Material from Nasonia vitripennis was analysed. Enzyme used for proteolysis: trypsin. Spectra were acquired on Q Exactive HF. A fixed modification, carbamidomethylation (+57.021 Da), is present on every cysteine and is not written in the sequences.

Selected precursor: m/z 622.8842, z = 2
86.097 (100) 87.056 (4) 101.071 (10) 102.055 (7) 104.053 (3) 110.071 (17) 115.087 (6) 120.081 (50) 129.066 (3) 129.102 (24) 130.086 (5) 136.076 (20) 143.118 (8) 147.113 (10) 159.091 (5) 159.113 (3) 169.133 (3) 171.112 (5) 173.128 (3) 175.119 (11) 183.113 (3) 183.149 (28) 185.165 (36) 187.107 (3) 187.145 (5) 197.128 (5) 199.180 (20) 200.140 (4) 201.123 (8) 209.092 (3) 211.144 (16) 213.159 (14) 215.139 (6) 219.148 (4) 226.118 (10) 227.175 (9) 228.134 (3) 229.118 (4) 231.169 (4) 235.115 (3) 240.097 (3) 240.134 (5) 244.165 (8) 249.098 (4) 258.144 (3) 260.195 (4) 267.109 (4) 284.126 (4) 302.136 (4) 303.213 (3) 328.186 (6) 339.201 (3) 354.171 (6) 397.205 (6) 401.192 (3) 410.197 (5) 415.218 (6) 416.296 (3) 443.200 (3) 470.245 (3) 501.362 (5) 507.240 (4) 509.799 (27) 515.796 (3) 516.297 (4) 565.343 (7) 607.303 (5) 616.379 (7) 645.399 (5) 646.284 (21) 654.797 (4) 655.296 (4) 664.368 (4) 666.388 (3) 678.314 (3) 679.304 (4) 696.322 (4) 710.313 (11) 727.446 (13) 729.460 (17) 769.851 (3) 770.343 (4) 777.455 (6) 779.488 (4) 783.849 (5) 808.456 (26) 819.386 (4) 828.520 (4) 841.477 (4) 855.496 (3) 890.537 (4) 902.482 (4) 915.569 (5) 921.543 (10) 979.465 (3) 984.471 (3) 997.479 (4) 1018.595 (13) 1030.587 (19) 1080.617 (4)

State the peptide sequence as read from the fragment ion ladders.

Precursor (2+) at m/z 622.8842: neutral mass 1243.754 Da.

We read the y series from the C-terminus, starting from water plus a proton (19.018):
y1 147.113: +128.095 = K
y2 260.195: +113.082 = L/I
y ion 645.399: +385.204 = an open gap
y ion 808.456: +163.057 = Y
y ion 921.543: +113.087 = L/I
y ion 1018.595: +97.052 = P
The last y ion falls 226.17 short of MH+, which corresponds to possibly L/I + L/I

Reading, N- to C-terminus: (226.17 Da)PLY(385.204 Da)LK (unresolved stretches are given as masses). Leu and Ile weigh the same, so both are written L.

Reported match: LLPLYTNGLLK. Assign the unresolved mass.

Gap 226.17 -> LL (226.168)
Gap 385.204 -> TNGL (385.196)
Its calculated mass is 1243.754 Da, and the precursor gives 1243.754.

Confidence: confident, 99%
Annotated peaks: {"86.097": "immonium L/I", "509.799": "y9++", "808.456": "y7", "129.102": "y1-H2O", "199.180": "a2", "136.076": "immonium Y", "1018.595": "y9", "921.543": "y8", "147.113": "y1", "227.175": "b2", "645.399": "y6", "130.086": "y1-NH3", "260.195": "y2", "87.056": "immonium N"}